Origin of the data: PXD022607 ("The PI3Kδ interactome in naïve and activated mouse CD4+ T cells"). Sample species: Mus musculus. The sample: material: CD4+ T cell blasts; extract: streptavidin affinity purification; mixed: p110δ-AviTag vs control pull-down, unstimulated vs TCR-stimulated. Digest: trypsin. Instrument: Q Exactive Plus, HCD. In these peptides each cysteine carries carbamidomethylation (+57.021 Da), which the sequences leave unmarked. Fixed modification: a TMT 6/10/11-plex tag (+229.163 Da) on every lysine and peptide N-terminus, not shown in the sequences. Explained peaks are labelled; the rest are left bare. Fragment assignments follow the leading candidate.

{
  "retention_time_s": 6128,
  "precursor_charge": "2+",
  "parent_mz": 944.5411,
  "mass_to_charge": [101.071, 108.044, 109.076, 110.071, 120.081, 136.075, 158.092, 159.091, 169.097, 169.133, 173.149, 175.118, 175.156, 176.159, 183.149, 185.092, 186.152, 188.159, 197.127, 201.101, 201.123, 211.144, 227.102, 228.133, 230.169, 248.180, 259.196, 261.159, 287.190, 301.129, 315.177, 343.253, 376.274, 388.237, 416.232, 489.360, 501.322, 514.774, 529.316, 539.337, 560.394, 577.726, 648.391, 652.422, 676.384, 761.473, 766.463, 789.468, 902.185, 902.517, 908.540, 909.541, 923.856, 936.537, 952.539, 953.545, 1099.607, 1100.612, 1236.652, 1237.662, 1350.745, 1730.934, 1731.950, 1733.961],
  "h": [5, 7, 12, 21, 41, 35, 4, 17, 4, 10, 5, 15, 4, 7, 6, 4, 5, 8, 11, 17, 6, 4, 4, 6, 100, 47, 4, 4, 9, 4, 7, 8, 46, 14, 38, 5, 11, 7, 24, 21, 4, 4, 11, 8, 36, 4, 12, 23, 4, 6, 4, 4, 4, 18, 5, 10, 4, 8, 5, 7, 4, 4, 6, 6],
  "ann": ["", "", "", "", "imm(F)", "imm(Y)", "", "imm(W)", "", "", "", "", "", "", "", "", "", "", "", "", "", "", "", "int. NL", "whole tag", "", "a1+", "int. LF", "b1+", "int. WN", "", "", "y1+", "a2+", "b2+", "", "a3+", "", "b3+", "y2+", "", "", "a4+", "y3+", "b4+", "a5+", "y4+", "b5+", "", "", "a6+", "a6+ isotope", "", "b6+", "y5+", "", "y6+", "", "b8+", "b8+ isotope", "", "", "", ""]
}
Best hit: GELFLFWNLYK (0.99)
Mods: only the fixed ones
Molecular formula: C89[13C]8H140N16[15N]2O20
Theoretical neutral mass: 1887.0700 Da
From protein: Lysine-specific histone demethylase 1A (Kdm1a, Q6ZQ88)
Position in protein: 690-700
Measured neutral mass: 1887.068 Da
Residues whose order the peaks leave open: none